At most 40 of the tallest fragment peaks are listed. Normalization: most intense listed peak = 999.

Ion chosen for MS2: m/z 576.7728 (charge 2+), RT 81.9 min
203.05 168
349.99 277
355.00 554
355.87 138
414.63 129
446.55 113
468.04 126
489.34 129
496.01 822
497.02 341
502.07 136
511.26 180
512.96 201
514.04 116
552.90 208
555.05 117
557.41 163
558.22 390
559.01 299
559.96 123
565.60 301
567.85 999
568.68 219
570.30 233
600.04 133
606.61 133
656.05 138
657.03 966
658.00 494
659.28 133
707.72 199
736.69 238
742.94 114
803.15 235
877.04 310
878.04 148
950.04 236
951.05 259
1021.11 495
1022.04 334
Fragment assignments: 203.05 = y2, 349.99 = y3, 512.96 = y4, 600.04 = y5, 657.03 = y6, 877.04 = y8, 496.01 = b5, 552.90 = b6, 803.15 = b8, 950.04 = b9, 1021.11 = b10, 567.85 = precursor-H2O++, 497.02 = b5 13C, 658.00 = y6 13C, 878.04 = y8 13C, 1022.04 = b10 13C
Proposed sequence: GAFGYGSYFAL
Estimated confidence: 99%
Could also be: none close
PTMs: none
Molecular formula: C57H73N11O15
Error: +2.0 ppm
Share of listed intensity explained: 58%
Backbone bonds with an ion: 7 of 10
Order taken from the database: G1-F3, G4-Y5

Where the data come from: For digestion, trypsin was used. Fragment ions were generated by CID. Fragment m/z values are accurate only to about 0.5.